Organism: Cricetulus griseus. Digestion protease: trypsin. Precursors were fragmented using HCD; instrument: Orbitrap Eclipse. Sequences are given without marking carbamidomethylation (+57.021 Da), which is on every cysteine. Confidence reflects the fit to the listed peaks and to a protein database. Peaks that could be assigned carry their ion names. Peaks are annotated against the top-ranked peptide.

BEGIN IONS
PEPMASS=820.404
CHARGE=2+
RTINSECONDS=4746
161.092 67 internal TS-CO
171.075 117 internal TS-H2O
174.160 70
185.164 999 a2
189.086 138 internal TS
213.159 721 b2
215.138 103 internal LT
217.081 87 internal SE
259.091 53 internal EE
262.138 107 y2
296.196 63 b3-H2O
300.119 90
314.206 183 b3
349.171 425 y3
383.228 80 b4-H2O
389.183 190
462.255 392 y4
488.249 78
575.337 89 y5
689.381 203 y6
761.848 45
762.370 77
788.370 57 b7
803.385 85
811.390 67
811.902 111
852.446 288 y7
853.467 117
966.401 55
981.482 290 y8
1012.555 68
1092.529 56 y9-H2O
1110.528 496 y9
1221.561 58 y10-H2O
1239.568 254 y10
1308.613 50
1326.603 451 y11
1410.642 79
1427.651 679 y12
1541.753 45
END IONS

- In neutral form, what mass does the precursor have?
  That works out to 1638.793 Da: (m/z − 1.00728) × 2.

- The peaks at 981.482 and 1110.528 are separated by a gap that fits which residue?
  The distance between the peaks is 129.046, which fits the residue mass of glutamate (E), 129.043.

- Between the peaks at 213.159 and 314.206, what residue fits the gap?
  The difference is 101.047, which corresponds to threonine (T), residue mass 101.048.

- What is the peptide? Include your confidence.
  VLTSEEEYNILSDK
Match confidence: confident